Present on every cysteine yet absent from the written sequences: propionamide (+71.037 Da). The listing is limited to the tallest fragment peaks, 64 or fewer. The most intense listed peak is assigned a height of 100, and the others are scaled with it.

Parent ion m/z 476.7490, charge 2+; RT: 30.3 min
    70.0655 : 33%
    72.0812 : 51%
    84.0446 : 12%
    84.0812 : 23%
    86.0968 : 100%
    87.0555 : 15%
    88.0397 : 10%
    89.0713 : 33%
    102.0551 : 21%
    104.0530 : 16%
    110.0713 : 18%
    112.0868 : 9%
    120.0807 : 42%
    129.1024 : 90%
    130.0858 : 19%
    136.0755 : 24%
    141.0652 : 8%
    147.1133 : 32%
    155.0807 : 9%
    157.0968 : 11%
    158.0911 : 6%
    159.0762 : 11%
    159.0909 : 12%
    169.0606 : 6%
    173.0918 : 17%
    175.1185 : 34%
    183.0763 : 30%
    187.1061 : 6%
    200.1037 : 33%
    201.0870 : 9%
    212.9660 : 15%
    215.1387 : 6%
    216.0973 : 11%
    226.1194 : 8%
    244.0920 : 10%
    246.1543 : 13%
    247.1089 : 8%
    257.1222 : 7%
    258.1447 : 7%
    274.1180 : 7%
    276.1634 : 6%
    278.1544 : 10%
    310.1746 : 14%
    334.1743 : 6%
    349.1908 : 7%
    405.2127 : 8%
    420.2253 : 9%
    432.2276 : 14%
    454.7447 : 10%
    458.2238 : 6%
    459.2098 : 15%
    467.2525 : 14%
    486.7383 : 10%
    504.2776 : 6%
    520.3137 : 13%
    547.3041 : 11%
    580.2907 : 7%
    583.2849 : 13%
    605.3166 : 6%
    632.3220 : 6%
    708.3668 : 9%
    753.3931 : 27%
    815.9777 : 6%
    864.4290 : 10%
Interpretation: AQGLYAAMK, 99%
Molecular formula: C42H69N11O12S
Calculated mass: 951.4848 Da
Precursor mass error: -1.4 ppm
Matched intensity: 44%
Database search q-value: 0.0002
Protein match: Epiplakin 1 (EPPK1, A0A3Q1LMV9)
Protein's organism: Bos taurus
Explained peaks: 84.0446 [imm. Q-NH3], 84.0812 [imm. K-NH3], 86.0968 [imm. L/I], 104.0530 [imm. M], 129.1024 [y(1)-H2O], 130.0858 [y(1)-NH3], 136.0755 [imm. Y], 147.1133 [y(1)], 183.0763 [b(2)-NH3], 200.1037 [b(2)], 257.1222 [b(3)], 278.1544 [y(2)], 334.1743 [int. GLY], 349.1908 [y(3)], 405.2127 [int. GLYA], 420.2253 [y(4)], 583.2849 [y(5)], 753.3931 [y(7)], 864.4290 [y(8)-NH3]

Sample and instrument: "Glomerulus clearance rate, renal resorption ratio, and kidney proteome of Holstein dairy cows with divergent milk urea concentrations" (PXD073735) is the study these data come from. This sample is of Bos taurus origin. Sample conditions: strain: German Holstein; material: kidney cortex and medulla; medium: total mixed ration, 15% crude protein. Cleaved with trypsin. The instrument used was Q Exactive HF.